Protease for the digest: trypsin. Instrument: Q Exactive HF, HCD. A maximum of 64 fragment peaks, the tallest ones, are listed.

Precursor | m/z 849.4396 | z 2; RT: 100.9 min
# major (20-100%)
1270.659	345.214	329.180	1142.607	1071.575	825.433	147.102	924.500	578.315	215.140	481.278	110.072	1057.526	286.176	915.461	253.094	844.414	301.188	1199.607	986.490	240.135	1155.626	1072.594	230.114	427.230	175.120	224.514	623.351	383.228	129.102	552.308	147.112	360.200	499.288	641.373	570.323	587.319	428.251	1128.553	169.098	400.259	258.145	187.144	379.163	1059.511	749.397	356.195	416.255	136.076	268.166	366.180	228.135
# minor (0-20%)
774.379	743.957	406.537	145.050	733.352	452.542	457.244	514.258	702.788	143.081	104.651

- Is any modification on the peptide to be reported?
  No modification to report.

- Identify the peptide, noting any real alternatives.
  TLAAAAAAAAAAADGGGAPTK (confidence 90%)

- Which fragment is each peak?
  y1-H2O 129.10
y1 147.11
a2 187.14
b2 215.14
b3-H2O 268.17
b3 286.18
y3 345.21
a5 400.26
y4 416.26
b5 428.25
b6-H2O 481.28
b6 499.29
b7-H2O 552.31
b7 570.32
y7 587.32
b8-H2O 623.35
b8 641.37
y10 844.41
y11 915.46
y12 986.49
y13 1057.53
y14 1128.55
y15 1199.61
y16 1270.66